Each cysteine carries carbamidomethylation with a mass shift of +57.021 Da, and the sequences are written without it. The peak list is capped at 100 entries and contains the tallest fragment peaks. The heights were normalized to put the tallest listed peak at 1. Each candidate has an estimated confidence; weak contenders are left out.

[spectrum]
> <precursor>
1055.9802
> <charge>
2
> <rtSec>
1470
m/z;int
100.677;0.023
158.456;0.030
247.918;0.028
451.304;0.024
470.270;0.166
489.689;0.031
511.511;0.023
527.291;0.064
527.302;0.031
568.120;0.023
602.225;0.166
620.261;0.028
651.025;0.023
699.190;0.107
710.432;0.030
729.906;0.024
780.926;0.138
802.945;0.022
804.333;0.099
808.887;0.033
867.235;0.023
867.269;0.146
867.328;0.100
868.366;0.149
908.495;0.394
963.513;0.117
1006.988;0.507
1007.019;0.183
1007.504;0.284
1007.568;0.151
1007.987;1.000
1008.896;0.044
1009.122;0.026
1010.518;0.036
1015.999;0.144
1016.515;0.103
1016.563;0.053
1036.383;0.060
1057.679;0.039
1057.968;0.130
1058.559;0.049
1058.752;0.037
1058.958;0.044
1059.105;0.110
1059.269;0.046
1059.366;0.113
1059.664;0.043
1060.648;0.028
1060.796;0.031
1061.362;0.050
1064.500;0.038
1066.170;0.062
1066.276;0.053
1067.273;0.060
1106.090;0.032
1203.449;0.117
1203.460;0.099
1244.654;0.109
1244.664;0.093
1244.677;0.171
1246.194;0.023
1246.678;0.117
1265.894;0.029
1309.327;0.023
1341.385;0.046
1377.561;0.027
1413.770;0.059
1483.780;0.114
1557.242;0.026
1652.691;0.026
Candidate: (pyro)-QRS(ph)PS(ph)PAPAPAPAAAAGPPTR, probability 90%
Chemical formula: C85H137N27O32P2 | Error: +2.9 ppm | Share of listed intensity explained: 28% | Cleavages seen: 5 of 20 | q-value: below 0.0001 | Organism: Homo sapiens | Measured neutral mass: 2109.946 Da
Identified fragments: precursor-H3PO4++ (1006.988), y10 (908.495), y14 (1244.677), y4 (470.270), b11++ (602.225), b7 (867.269), b5 (699.190), b11 (1203.460), y5 (527.291), y12-H2O (1058.559)

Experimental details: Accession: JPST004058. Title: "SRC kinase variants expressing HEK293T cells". Species: Homo sapiens. Recorded for this sample: strain: HEK293T; material: cell lysate; extract: TiO2 phosphopeptide enrichment. The sample was digested using trypsin.